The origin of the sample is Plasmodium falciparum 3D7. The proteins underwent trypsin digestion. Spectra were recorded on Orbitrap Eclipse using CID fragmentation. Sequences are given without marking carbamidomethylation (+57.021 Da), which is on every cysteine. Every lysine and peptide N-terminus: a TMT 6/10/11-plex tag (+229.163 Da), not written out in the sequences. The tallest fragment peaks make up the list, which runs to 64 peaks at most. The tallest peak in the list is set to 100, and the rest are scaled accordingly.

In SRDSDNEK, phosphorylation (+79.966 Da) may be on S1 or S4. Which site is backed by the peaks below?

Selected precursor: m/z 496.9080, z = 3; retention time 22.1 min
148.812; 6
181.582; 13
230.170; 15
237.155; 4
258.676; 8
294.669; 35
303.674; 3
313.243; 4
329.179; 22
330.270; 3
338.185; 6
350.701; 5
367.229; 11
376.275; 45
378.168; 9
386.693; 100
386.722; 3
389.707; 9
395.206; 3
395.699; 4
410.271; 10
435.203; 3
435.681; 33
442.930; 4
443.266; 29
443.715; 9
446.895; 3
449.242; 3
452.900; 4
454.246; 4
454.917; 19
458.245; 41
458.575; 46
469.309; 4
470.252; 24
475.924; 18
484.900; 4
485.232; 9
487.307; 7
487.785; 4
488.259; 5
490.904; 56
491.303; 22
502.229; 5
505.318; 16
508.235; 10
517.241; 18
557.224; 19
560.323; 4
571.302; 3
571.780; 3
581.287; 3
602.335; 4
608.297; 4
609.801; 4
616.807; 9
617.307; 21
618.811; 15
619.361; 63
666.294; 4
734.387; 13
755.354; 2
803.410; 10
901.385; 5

What is seen for b2^2 at 237.155, b3^2 at 294.669 and y5 at 901.385 fits S4 and does not fit S1. site: S4 | peptide: SRDS(ph)DNEK.

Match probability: 99%
What each peak is:
| m/z | ion |
|---|---|
| 230.170 | cleaved tag |
| 237.155 | b2^2 |
| 294.669 | b3^2 |
| 329.179 | b4-98^2 |
| 376.275 | y1 |
| 378.168 | b4^2 |
| 386.693 | b5-98^2 |
| 435.681 | b5^2 |
| 443.715 | b6-98^2 |
| 487.307 | y2-18 |
| 490.904 | prec-18^3 |
| 505.318 | y2 |
| 508.235 | b7-98^2 |
| 557.224 | b7^2 |
| 571.302 | b3-17 |
| 602.335 | y3-17 |
| 619.361 | y3 |
| 734.387 | y4 |
| 803.410 | y5-98 |
| 901.385 | y5 |